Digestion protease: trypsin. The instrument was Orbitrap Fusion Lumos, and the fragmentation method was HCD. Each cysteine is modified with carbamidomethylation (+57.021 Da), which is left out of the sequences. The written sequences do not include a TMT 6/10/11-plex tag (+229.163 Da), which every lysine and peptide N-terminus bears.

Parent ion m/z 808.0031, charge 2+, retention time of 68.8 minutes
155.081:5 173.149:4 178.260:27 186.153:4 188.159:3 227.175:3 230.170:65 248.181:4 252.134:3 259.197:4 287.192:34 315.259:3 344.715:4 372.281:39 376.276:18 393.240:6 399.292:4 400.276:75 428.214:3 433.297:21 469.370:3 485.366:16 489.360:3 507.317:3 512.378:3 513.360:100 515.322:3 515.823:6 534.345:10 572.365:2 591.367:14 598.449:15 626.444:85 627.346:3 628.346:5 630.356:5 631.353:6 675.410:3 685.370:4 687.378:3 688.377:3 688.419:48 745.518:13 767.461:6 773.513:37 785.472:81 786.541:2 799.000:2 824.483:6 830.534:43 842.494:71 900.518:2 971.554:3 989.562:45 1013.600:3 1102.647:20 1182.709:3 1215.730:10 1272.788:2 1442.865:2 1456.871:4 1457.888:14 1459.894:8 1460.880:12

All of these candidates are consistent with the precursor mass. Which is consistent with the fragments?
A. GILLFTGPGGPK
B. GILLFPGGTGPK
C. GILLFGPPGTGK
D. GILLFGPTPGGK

Candidate C, GILLFGPPGTGK. Match counts for b and y ions: 10 for A, 11 for B, 18 for C and 16 for D.

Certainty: near certain, 99%
Ion assignments: 376.276 (y1 +K) | 433.297 (y2 +G) | 534.345 (y3 +T) | 591.367 (y4 +G) | 688.419 (y5 +P) | 785.472 (y6 +P) | 393.240 (y6++) | 842.494 (y7 +G) | 989.562 (y8 +F) | 1102.647 (y9 +L) | 1215.730 (y10 +L) | 287.192 (b1 +G) | 400.276 (b2 +I) | 513.360 (b3 +L) | 626.444 (b4 +L) | 773.513 (b5 +F) | 830.534 (b6 +G) | 1182.709 (b10) | 767.461 (y6-H2O) | 824.483 (y7-H2O) | 971.554 (y8-H2O) | 259.197 (a1) | 372.281 (a2) | 485.366 (a3) | 598.449 (a4) | 745.518 (a5) | 799.000 (p-H2O++) | 155.081 (int. GP) | 227.175 (int. IL) | 252.134 (int. GPP) | 230.170 (tag ion)